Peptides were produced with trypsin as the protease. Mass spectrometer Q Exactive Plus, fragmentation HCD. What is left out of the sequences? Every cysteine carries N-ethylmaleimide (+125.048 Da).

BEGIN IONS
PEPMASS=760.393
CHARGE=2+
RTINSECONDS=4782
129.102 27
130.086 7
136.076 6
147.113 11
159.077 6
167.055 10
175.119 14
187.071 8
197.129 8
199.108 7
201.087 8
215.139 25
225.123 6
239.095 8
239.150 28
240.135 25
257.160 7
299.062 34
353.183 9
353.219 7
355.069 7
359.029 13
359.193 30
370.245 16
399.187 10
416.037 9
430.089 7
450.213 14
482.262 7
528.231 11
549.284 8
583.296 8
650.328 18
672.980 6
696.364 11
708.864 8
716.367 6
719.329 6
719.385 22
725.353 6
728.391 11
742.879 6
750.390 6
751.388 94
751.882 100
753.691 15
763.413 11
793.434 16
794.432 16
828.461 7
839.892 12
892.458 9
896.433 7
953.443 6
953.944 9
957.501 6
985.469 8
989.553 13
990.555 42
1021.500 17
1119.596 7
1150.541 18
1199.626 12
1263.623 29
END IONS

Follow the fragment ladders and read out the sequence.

With a charge of 2+, the precursor at m/z 760.393 amounts to 1518.771 Da as a neutral molecule.

y ladder, read from the C-terminal end, beginning with water plus a proton (19.018):
y1 175.119: +156.101 = R
y3 450.213: +275.094 = a gap, perhaps M(+15.99) + Q
y4 549.284: +99.071 = V
y5 650.328: +101.044 = T
y6 763.413: +113.085 = L/I
y7 892.458: +129.045 = E
y8 1021.500: +129.042 = E
y9 1150.541: +129.041 = E
y10 1263.623: +113.082 = L/I
Remaining mass between the last y ion and MH+: 256.16 = a gap, perhaps K + Q

b series read N-terminus first; origin at a proton (1.007):
b2 257.160: +256.153 = a gap, perhaps K + Q
b3 370.245: +113.085 = L/I

Combined: {256.153}LEEELTV{275.094}R. These steps give only the mass of each gap. L is written for L/I.

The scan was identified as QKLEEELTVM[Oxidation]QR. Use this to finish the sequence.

256.153: QK, 256.154 by calculation
275.094: M[Oxidation]Q, 275.094 by calculation
Whole peptide: calculated 1518.771 Da, measured 1518.771.

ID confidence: 99%
Ions assigned:
  175.12 y1
  197.13 LT-H2O internal
  215.14 LT internal
  239.15 b2-H2O
  240.14 b2-NH3
  257.16 b2
  353.22 b3-NH3
  370.25 b3
  450.21 y3
  482.26 b4-NH3
  549.28 y4
  650.33 y5
  696.36 y11^2+
  728.39 parent-CH4SO^2+
  751.39 parent-H2O^2+
  751.88 parent-NH3^2+
  763.41 y6
  828.46 y7-CH4SO
  892.46 y7
  957.50 y8-CH4SO
  1021.50 y8
  1150.54 y9
  1199.63 y10-CH4SO
  1263.62 y10